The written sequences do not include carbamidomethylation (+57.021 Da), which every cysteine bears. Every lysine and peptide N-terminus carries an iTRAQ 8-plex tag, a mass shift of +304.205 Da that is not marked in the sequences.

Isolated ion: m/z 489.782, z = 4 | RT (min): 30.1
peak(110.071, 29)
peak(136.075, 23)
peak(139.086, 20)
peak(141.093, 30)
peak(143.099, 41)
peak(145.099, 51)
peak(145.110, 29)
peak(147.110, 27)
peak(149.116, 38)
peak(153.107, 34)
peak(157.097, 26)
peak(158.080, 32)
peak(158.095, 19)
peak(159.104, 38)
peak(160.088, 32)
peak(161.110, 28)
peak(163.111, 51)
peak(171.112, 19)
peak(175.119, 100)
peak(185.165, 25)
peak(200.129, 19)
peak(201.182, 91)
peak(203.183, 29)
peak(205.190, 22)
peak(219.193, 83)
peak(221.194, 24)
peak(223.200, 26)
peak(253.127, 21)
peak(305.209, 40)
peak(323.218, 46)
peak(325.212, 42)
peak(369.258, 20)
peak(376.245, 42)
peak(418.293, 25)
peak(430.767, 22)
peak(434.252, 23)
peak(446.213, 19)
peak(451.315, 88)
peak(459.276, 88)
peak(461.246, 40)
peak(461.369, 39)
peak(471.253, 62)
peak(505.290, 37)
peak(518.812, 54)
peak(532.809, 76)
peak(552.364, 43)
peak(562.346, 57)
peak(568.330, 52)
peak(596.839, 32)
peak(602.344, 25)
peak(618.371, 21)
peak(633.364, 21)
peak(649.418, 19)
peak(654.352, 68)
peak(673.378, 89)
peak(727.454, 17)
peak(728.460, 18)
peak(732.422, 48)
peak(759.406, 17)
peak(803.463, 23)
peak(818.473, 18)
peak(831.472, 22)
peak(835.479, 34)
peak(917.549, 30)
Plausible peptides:
- RVNVSGFAGDPTK (confidence 0.99)
Explained intensity: 24%; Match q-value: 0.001; Organism: Penaeus vannamei; Precursor neutral mass: 1955.099 Da; Peptide ends: one end was not made by the enzyme
Peak labels:
- 451.315: y1
- 552.364: y2
- 649.418: y3
- 325.212: y3(2+)
- 430.767: b5(2+)
- 917.549: b6
- 459.276: b6(2+)
- 532.809: b7(2+)
- 568.330: b8(2+)
- 596.839: b9(2+)
- 654.352: b10(2+)
- 803.463: y5-18

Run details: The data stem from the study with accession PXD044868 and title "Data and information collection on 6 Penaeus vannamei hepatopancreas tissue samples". The biological material was derived from Penaeus vannamei. The sample: material: hepatopancreas; treatment: white spot syndrome virus infection; time: 12 h post infection. Protein digestion was performed with trypsin. For these measurements the instrument was Q Exactive HF.